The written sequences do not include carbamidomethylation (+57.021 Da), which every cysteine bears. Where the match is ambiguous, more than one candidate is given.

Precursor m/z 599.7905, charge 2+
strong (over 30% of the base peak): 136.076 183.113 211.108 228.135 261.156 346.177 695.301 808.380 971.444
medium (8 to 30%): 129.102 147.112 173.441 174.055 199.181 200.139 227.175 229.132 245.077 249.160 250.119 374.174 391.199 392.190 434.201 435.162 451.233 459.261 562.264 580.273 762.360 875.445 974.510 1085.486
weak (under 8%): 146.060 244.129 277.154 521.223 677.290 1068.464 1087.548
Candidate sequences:
1) LNYLDEW(+3.99)NK (high)
Elemental formula: C54H79N13O18
Calculated mass: 1197.5666 Da
Error: -0.1 ppm
Cleavages seen: 8 of 8
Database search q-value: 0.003
From protein: DegT/DnrJ/EryC1/StrS aminotransferase family protein (degT, D5RFH1)
Location: 280-288
Protein's organism: Fusobacterium nucleatum
What each peak is:
129.10,y1-H2O
136.08,immonium Y
147.11,y1
200.14,a2
211.11,b2-NH3
228.14,b2
244.13,y2-NH3
245.08,int DE
249.16,int YL-CO
261.16,y2
277.15,int YL
374.17,b3-NH3
391.20,b3
434.20,y3-NH3
451.23,y3
521.22,int YLDE
562.26,y4-H2O
580.27,y4
677.29,y5-H2O
695.30,y5
808.38,y6
971.44,y7
1068.46,y8-NH3
1085.49,y8

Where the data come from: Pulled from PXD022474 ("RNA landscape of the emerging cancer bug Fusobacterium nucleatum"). The biological material was derived from Fusobacterium nucleatum subsp. nucleatum ATCC 23726. Sample details: strain: ATCC 23726. Proteolysis was carried out with trypsin. Mass spectrometer Orbitrap Fusion, fragmentation HCD.